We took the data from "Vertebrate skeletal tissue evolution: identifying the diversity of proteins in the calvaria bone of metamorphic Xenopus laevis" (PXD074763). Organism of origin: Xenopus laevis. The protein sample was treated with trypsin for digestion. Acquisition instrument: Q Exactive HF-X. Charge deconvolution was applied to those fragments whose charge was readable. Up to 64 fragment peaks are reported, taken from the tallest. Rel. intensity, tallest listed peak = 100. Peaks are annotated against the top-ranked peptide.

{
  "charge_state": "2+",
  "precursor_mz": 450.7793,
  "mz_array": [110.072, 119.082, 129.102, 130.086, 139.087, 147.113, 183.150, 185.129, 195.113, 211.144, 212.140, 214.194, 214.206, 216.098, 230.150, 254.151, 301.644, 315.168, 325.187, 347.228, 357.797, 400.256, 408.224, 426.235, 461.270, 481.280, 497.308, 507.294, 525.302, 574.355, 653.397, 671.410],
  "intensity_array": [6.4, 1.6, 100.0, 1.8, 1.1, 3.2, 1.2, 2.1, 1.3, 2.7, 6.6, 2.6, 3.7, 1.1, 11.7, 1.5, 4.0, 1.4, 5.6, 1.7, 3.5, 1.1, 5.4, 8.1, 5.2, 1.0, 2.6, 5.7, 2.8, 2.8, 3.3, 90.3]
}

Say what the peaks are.
m/z 129.102: y1-H2O
m/z 130.086: y1-NH3
m/z 147.113: y1
m/z 183.150: int. PL-CO
m/z 211.144: int. PL
m/z 212.140: b2-H2O
m/z 216.098: int. NT
m/z 230.150: b2
m/z 315.168: int. NTV
m/z 325.187: int. PLN
m/z 347.228: y3
m/z 400.256: y7 2+
m/z 426.235: int. PLNT
m/z 461.270: y4
m/z 525.302: int. PLNTV
m/z 574.355: y5
m/z 653.397: y6-H2O
m/z 671.410: y6

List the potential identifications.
{"TKPLNTVK": "99%"}

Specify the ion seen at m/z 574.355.
The signal at m/z 574.355 corresponds to y5, namely the last 5 residues (LNTVK), charge 1+.

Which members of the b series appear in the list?
b2.

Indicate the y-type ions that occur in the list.
y1, y3, y4, y5, y6 and y7.

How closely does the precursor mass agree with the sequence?
Since the calculated m/z is 450.7793, the error works out to 0.0 ppm.